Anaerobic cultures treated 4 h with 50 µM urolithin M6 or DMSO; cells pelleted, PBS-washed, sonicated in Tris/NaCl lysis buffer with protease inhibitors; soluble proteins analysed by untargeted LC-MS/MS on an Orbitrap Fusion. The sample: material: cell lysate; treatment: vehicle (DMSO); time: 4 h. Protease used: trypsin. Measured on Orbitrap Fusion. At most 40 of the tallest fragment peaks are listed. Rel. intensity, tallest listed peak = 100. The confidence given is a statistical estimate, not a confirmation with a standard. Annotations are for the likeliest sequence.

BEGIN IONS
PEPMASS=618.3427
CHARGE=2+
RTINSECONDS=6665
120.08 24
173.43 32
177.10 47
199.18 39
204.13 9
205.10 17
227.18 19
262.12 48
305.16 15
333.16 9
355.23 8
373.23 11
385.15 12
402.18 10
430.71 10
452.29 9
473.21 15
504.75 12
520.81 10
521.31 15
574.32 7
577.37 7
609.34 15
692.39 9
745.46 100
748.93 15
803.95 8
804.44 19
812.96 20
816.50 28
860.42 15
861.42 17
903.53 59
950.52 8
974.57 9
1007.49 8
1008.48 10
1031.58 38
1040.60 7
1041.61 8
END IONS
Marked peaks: 577.37 -> y5; 745.46 -> y7; 373.23 -> y7++; 816.50 -> y8; 903.53 -> y9; 974.57 -> y10; 1031.58 -> y11; 205.10 -> b2; 262.12 -> b3; 333.16 -> b4; 402.18 -> b5-H2O; 473.21 -> b6-H2O; 177.10 -> a2; 305.16 -> a4; 609.34 -> parent-H2O++; 199.18 -> internal-LL-CO; 227.18 -> internal-LL; 355.23 -> internal-AGLL; 452.29 -> internal-PAGLL; 120.08 -> immonium F
Interpretation: GFGASAPAGLLFK
Estimated probability: 0.99
Alternatives: n/a
Elemental formula: C59H90N14O15
Error: -0.1 ppm
Explained intensity: 68%
Cleavages seen: 6 of 12
Species: Enterocloster hominis
Neutral mass: 1234.671 Da
Order not fixed by the main ion series: G1-F2, P7-A8, G9-K13